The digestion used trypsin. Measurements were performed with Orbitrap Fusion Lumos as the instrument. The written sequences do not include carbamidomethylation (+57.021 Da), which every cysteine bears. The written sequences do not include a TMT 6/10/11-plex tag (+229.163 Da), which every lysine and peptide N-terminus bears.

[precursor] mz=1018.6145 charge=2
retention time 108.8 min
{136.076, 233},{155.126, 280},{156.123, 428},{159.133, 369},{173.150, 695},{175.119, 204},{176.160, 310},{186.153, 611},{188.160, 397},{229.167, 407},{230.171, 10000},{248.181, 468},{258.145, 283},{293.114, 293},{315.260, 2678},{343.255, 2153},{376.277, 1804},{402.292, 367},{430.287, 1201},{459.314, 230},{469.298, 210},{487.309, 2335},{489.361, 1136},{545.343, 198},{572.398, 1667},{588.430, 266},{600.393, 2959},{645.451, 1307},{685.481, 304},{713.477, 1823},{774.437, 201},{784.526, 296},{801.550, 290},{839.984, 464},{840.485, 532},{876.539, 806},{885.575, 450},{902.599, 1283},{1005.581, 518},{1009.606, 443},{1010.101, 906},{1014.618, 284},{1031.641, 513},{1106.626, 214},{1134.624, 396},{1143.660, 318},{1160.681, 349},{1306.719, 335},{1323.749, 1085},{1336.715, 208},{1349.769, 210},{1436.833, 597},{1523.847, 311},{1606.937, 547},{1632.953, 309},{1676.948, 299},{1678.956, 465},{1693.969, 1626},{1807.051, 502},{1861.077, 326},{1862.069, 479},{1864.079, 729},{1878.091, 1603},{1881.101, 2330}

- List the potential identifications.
  ISGLIYEETRGVLK 0.99

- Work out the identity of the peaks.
  230.171,intact tag
600.393,b4
315.260,a1
487.309,b3
343.255,b1
713.477,b5
376.277,y1
572.398,a4
1693.969,y13
645.451,y4
902.599,y6
430.287,b2
489.361,y2
1323.749,y9
1010.101,parent-NH3 2+
876.539,b6
1436.833,y10
1606.937,y12
1005.581,b7
1031.641,y7
885.575,y6-NH3
1009.606,parent-H2O 2+
1134.624,b8
402.292,a2
1160.681,y8
1306.719,y9-NH3
1143.660,y8-NH3
685.481,a5
1676.948,y13-NH3
784.526,y5-NH3
293.114,int. YE
801.550,y5
1014.618,y7-NH3
258.145,int. SGL
588.430,y3
136.076,Imm-Y
459.314,a3
1106.626,a8
469.298,b3-H2O
774.437,b12 2+

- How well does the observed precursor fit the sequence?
  The computed m/z is 1018.6114; the error is therefore +3.0 ppm.

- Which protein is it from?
  Histone H4 (H4c1, P62806), residues 47 to 60 (other genes whose proteins hold it: 1).

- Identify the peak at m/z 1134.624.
  Identity of m/z 1134.624: b8 - the first 8 residues (ISGLIYEE), charge 1+.

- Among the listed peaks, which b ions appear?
  b1, b2, b3, b4, b5, b6, b7, b8 and b12.